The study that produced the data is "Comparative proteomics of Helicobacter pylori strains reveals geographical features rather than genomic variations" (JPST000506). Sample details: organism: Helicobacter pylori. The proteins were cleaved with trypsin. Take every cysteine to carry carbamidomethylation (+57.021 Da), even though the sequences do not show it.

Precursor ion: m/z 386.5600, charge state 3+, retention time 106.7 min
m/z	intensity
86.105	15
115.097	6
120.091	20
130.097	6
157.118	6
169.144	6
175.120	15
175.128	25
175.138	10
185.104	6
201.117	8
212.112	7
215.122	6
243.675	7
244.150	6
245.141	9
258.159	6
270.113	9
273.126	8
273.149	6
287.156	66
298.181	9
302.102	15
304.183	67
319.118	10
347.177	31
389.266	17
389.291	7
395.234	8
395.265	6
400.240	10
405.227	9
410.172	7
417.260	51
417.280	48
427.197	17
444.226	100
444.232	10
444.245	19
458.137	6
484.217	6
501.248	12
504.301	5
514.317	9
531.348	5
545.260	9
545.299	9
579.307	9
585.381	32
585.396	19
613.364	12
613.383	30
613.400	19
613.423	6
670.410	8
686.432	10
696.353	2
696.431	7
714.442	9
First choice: FRIPVTPGDR
Assignment confidence: 0.98
Mods: none
Elemental formula: C52H84N16O14
Theoretical neutral mass: 1156.6353 Da
Mass error: +19.7 ppm
Intensity explained: 31%
Backbone bonds with an ion: 5 of 9
Organism: Helicobacter pylori
Neutral mass: 1156.658 Da
Peak identities:
175.120  y1
389.266  a3
400.240  b3-NH3
417.260  b3
427.197  y4-NH3
444.226  y4
514.317  b4
545.260  y5
613.383  b5
686.432  a6
696.431  b6-H2O
714.442  b6